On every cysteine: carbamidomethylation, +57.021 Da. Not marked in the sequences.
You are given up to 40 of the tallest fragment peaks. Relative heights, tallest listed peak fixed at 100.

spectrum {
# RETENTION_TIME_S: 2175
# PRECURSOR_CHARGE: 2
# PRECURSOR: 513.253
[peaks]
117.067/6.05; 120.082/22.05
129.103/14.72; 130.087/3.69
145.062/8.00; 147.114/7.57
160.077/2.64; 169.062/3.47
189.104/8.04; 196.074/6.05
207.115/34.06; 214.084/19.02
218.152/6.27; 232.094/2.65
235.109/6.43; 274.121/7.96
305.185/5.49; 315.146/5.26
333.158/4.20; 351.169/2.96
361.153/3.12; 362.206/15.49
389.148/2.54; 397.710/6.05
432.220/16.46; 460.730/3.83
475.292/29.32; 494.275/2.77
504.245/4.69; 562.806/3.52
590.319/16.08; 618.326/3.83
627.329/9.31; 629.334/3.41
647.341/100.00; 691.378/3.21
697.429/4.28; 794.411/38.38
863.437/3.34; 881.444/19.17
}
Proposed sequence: GSSFGDLGSAK (confidence 99%)
PTMs: none; Formula: C43H68N12O17; Monoisotopic mass: 1024.4825 Da; Share of listed intensity explained: 84%; Bond coverage: 9 of 10; Protein match: Arf-GAP domain and FG repeat-containing protein 2 (AGFG2, O95081); Protein positions: 434-444; Measured neutral mass: 1024.491 Da
Peak labels:
647.341: y7+
794.411: y8+
207.115: internal-SF-CO
475.292: y5+
120.082: imm. F
881.444: y9+
214.084: b3-H2O+
432.220: y9-H2O++
590.319: y6+
362.206: y4+
129.103: y1-H2O+
145.062: b2+
147.114: y1+
235.109: internal-SF
218.152: y2+
117.067: a2+
397.710: y8++
305.185: y3+
504.245: precursor-H2O++
130.087: y1-NH3+
629.334: y7-H2O+
863.437: y9-H2O+
361.153: b4-H2O+
232.094: b3+

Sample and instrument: Source organism: Homo sapiens. The technique used to fragment the peptides was HCD.